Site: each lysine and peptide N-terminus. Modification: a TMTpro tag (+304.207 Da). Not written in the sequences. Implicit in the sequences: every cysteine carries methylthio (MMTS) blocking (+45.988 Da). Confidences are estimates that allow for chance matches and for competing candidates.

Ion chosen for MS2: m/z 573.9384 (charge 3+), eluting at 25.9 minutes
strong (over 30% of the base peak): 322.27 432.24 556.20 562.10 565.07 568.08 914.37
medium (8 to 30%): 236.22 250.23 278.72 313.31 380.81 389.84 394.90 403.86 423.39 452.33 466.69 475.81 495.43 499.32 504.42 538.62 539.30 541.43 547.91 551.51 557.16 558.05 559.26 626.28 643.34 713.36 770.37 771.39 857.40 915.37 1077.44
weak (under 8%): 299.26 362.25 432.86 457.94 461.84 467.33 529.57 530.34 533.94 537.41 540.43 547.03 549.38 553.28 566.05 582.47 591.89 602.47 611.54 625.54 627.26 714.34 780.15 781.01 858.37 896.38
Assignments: 452.33 y4; 539.30 y5; 626.28 y6; 713.36 y7; 770.37 y8; 857.40 y9; 914.37 y10; 457.94 y10(2+); 1077.44 y11; 611.54 y13(2+); 362.25 b1; 499.32 b2; 250.23 b2(2+); 556.20 b3; 278.72 b3(2+); 643.34 b4; 322.27 b4(2+); 403.86 b5(2+); 432.24 b6(2+); 475.81 b7(2+); 504.42 b8(2+); 547.91 b9(2+); 896.38 y10-H2O; 495.43 b8-H2O(2+); 568.08 parent-H2O(3+); 540.43 y5 iso1; 557.16 b3 iso1; 627.26 y6 iso1; 714.34 y7 iso1; 771.39 y8 iso1; 858.37 y9 iso1; 915.37 y10 iso1
Call: GHGSYGSGSSSGGYR
Confidence: confident
Competing matches: none
Mods: only the fixed ones; Explained intensity: 60%; Bonds covered: 11 of 14; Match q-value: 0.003; Taxon: Homo sapiens; Residues the ladder does not order: G12-R15

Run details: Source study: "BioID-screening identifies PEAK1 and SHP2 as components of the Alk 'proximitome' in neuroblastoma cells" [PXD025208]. The material is from Homo sapiens. Conditions of this sample: strain: neuroblastoma cell line expressing inducible ALK-BirA*; material: cells; extract: streptavidin pull-down of biotinylated proteins. The proteins had been digested by trypsin. Precursors were fragmented using CID; instrument: Orbitrap Fusion Lumos. Fragment m/z values are accurate only to about 0.5.